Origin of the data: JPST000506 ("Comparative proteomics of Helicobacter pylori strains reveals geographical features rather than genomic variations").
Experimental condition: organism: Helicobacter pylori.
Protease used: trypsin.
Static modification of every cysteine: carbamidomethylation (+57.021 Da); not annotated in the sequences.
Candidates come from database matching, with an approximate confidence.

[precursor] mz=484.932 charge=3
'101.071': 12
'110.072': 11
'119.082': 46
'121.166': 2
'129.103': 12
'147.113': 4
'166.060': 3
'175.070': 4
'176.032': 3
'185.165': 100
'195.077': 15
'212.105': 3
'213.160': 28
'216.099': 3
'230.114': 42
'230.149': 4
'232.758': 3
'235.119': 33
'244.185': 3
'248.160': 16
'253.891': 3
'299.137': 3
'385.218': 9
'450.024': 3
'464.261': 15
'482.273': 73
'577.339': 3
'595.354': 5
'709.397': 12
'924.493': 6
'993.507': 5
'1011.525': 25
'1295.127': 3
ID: VITQSSQNLPHTK
Probability correct: 99%
Matched intensity: 83%; Bond coverage: 9 of 12; Precursor neutral mass: 1451.774 Da
Marked peaks: [(101.071, "immonium Q"), (110.072, "immonium H"), (129.103, "y1-H2O"), (147.113, "y1"), (175.070, "int. SS"), (185.165, "a2"), (212.105, "int. TQ-H2O"), (213.160, "b2"), (216.099, "int. QS"), (230.114, "int. TQ"), (230.149, "y2-H2O"), (235.119, "int. PH"), (248.160, "y2"), (385.218, "y3"), (464.261, "y4-H2O"), (482.273, "y4"), (577.339, "y5-H2O"), (595.354, "y5"), (709.397, "y6"), (924.493, "y8"), (993.507, "y9-H2O"), (1011.525, "y9")]